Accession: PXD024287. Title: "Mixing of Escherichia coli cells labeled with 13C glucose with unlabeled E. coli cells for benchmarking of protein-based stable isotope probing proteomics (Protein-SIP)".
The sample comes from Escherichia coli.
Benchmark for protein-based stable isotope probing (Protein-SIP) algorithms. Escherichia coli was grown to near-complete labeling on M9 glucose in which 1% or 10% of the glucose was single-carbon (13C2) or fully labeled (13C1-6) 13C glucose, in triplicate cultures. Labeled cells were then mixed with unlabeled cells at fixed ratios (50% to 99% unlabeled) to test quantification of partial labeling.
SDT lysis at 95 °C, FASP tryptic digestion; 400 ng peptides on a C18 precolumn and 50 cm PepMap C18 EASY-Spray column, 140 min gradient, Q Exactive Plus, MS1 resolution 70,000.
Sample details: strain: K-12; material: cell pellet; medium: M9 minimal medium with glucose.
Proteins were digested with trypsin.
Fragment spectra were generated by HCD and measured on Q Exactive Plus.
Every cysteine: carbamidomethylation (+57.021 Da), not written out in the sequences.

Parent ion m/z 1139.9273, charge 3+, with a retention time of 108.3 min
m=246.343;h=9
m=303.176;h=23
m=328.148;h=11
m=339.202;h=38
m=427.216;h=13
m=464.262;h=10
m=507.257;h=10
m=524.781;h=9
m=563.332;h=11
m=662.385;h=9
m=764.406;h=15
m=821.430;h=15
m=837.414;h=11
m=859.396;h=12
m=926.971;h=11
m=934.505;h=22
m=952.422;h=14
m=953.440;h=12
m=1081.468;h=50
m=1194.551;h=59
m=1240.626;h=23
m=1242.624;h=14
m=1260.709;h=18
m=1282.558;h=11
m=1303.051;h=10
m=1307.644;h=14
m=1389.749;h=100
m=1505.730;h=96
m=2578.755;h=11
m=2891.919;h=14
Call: NVHLSGGVGIGGVLEPLQANPTIIEDNCFIGAR
Assignment confidence: 90%
Competing matches: nothing close
Modifications: only the fixed ones; Chemical formula: C149H241N43O47S; Bond coverage: 15 of 32; Protein match: 2,3,4,5-tetrahydropyridine-2,6-dicarboxylate N-succinyltransferase (dapD, Q8X8Y7); Location: 155-187; Taxon: Escherichia coli; Stretches of unproven order: N1-L4, S5-V8, V13-L14, P16-N20, P21-T22, N27-C28, F29-I30, G31-R33
Peak annotations:
1389.749 b15
1505.730 y13
1194.551 y10
1081.468 y9
339.202 internal PLQ
303.176 y3
934.505 b10
1260.709 b14
764.406 b8
821.430 b9
1307.644 y11
952.422 y8
1242.624 y23++
837.414 y7
563.332 y5
464.262 b4
524.781 b12++